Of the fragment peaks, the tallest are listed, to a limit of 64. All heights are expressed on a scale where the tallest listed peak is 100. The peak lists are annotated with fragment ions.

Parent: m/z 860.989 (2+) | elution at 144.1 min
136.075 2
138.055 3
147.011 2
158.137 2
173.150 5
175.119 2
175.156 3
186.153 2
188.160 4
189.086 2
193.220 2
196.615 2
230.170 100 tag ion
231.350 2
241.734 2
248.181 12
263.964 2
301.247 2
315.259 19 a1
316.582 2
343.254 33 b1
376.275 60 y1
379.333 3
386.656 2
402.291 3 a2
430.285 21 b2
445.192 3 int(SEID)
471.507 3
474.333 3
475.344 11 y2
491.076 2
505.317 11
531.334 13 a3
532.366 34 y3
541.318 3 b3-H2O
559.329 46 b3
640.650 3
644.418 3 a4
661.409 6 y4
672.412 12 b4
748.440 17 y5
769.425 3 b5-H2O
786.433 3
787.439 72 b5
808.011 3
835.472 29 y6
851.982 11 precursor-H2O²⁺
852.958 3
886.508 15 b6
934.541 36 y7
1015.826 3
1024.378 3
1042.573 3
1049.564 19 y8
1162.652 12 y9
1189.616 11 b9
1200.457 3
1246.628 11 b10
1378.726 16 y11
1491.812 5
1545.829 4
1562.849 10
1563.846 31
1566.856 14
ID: (+229.16)-LSEIDVSSEGVK(+229.16)
How sure: confident, 99%
Also possible: none close
Calculated monoisotopic mass: 1719.9660 Da | Explained intensity: 79% | Cleavages seen: 11 of 11 | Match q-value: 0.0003 | Source protein: EF-hand domain-containing protein D2 (EFHD2, Q96C19) | Protein positions: 177-188 | Taxon: Homo sapiens | Residues the ladder does not order: none

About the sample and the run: Derived from Homo sapiens. Sample details: material: lung tissue; clinical group: never-smoker lung adenocarcinoma without EGFR or ALK alteration; extract: tryptic peptides, high-pH reversed-phase fraction, global proteome; fraction: 11. The peptides result from digestion with trypsin. How were the spectra acquired? On Q Exactive, using HCD.